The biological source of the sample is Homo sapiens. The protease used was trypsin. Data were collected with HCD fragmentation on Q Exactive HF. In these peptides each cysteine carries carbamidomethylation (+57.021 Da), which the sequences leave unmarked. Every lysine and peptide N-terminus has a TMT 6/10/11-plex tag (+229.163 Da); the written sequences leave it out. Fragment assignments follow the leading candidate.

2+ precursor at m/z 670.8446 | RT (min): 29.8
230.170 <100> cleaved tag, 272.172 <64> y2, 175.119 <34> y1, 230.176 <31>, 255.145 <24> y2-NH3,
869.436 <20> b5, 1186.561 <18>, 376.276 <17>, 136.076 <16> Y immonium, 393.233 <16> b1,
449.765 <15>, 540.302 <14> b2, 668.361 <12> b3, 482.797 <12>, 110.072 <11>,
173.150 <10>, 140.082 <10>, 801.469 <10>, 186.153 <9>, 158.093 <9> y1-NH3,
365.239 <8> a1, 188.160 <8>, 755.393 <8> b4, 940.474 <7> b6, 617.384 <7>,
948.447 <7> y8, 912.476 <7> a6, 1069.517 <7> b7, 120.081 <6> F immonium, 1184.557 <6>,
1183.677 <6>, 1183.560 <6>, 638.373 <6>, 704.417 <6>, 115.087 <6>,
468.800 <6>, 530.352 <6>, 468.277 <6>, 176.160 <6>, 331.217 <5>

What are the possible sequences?
YFQSNAEPR
Confidence: almost certain, 99%

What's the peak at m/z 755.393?
What appears at m/z 755.393 is b4, namely the first 4 residues (YFQS), charge 1+.

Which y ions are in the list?
y1, y2 and y8.

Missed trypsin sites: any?
Zero.